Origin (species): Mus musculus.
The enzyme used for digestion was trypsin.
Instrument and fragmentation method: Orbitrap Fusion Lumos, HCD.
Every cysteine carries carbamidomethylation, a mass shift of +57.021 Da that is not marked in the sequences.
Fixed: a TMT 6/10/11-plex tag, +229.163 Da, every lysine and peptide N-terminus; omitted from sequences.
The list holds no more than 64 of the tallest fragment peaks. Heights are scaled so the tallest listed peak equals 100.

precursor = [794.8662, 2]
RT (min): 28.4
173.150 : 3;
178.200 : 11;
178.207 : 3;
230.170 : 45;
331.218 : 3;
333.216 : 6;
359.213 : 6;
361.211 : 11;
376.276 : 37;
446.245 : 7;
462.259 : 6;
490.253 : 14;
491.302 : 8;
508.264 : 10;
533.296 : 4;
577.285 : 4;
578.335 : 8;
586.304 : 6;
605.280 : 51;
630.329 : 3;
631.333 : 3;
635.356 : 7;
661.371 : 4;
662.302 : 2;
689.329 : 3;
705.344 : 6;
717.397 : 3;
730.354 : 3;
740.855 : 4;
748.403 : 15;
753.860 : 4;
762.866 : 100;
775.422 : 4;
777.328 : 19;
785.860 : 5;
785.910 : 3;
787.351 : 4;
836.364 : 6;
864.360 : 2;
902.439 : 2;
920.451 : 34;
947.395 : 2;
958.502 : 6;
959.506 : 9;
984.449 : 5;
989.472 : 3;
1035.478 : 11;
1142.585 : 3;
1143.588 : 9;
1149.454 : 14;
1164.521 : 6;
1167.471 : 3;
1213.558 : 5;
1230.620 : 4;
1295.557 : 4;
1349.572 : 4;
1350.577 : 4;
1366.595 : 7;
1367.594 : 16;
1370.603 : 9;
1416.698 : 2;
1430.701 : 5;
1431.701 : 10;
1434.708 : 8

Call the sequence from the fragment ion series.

Since the precursor at m/z 794.8662 has charge 2+, its neutral mass is 1587.718 Da.

y-ion ladder, read starting at the C-terminus, from H2O plus a proton (19.018):
y1 376.276: +357.258 = K(+229.16)
y2 491.302: +115.026 = D
y3 578.335: +87.033 = S
y(n) 984.449: +406.114 = an open gap
Intact peptide (MH+) less the final y ion: 604.28 = an open gap

b-ion series, N-terminus onward, starting at 1.007 (a proton):
b1 361.211: +360.204 = M with the terminal +229.16
b2 490.253: +129.042 = E
b3 605.280: +115.027 = a mass that would fit D
b4 662.302: +57.022 = G
b5 777.328: +115.026 = D
b6 864.360: +87.032 = S

From b 864.360, y 578.335 and the neutral mass: 147.04 = M(+15.99)

From these steps alone: ME[gap 115.027]GDSM(ox)SDK.

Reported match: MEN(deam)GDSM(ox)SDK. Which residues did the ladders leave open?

Gap 115.027 -> N(deam) (115.027)
Total: 1587.716 Da calculated, 1587.718 Da from the precursor.

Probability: 0.99
Identified fragments:
230.17  tag ion
333.22  a1
361.21  b1
376.28  y1
462.26  a2
490.25  b2
491.30  y2
577.29  a3
578.34  y3
605.28  b3
661.37  y4-CH4SO
662.30  b4
748.40  y5-CH4SO
762.87  precursor-CH4SO²⁺
777.33  b5
785.86  precursor-H2O²⁺
836.36  a6
864.36  b6
920.45  y7-CH4SO
947.40  b7-CH4SO
984.45  y7
1035.48  y8-CH4SO
1149.45  b9-CH4SO
1164.52  y9-CH4SO